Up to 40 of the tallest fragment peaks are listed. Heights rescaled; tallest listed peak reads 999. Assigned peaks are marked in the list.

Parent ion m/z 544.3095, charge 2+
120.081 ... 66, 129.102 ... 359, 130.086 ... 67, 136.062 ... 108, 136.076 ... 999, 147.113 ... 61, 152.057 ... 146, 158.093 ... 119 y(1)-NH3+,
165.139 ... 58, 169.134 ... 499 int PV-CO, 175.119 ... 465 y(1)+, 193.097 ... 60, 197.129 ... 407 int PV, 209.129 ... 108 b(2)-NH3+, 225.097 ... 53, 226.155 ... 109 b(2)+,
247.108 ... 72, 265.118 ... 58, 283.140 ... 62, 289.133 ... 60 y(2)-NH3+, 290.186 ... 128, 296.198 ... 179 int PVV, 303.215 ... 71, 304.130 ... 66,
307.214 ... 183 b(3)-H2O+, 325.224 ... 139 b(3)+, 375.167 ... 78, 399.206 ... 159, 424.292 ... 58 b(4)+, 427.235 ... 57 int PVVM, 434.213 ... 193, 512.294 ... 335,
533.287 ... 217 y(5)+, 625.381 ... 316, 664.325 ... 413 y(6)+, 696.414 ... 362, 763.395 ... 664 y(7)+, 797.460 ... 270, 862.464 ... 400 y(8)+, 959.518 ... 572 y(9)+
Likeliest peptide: KPVVMVGAMR, probability 0.99
Mods: none
Molecular formula: C47H86N14O11S2
Monoisotopic mass: 1086.6042 Da
Mass error: +0.2 ppm
Bonds covered: 6 of 9
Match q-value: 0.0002
Order not shown by the fragments: V6-M9

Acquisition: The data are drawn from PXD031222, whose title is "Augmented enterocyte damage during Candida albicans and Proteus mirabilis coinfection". Species in the dataset: Candida albicans and Proteus mirabilis HI4320. Sample conditions: strain: HI4320; medium: KBM cell culture medium; treatment: none (unconditioned medium); time: 5 h. Protease: trypsin. Measurements were performed with Q Exactive HF as the instrument.